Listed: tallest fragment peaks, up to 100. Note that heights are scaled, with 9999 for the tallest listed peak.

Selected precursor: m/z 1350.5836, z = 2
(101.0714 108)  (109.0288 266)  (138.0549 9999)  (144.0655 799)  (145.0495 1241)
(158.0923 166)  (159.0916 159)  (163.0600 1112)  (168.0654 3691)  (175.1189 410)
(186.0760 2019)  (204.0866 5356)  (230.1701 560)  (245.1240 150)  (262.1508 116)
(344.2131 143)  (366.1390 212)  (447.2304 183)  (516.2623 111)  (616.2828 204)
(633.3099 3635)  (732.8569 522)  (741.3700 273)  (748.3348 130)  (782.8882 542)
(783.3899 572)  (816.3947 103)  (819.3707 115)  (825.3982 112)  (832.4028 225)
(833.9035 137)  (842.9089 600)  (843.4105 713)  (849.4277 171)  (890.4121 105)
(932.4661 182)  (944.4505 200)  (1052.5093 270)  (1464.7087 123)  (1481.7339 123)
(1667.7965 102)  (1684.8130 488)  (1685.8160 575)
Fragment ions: 175.1189 (y1 +R); 262.1508 (y2 +S); 447.2304 (y4 +GQ); 633.3099 (y5 +W); 748.3348 (y6 +D); 819.3707 (y7 +A); 890.4121 (y8 +A); 344.2131 (b1 +(tmt)-N); 849.4277 (b6); 158.0923 (y1-NH3); 245.1240 (y2-NH3); 616.2828 (y5-NH3); 832.4028 (b6-NH3); 138.0549 (HexNAc fragment oxonium); 144.0655 (HexNAc fragment oxonium); 168.0654 (HexNAc-2H2O oxonium); 186.0760 (HexNAc-H2O oxonium); 204.0866 (HexNAc oxonium); 366.1390 (HexHexNAc oxonium); 741.3700 (Y0++); 842.9089 (Y1++); 944.4505 (Y2++); 1481.7339 (Y0); 1684.8130 (Y1); 101.0714 (Q immonium); 159.0916 (W immonium); 230.1701 (intact tag); 843.4105 (Y1++ iso1); 1685.8160 (Y1 iso1)
Peptide: (tmt)-N(HexNAc2Hex5)FTAADWGQSR via the M+2 peak, probability 0.90
Elemental formula: C108[13C]4H173N20[15N]O55 | Monoisotopic mass: 2697.1490 Da | Bonds covered: 8 of 10 | Neutral mass: 2699.153 Da (M+2 peak) | Order not shown by the fragments: F2-T3, G8-Q9

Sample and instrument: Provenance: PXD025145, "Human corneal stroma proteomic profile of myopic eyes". Sample source (organism): Homo sapiens. Recorded for this sample: run type: fraction series; material: corneal stroma tissue (surgical lenticule); clinical group: myopia; tmt channels: low myopia (3 pools) and high myopia (3 pools); fraction: fraction 8. The protease here was trypsin. How were the spectra acquired? On Q Exactive, using HCD.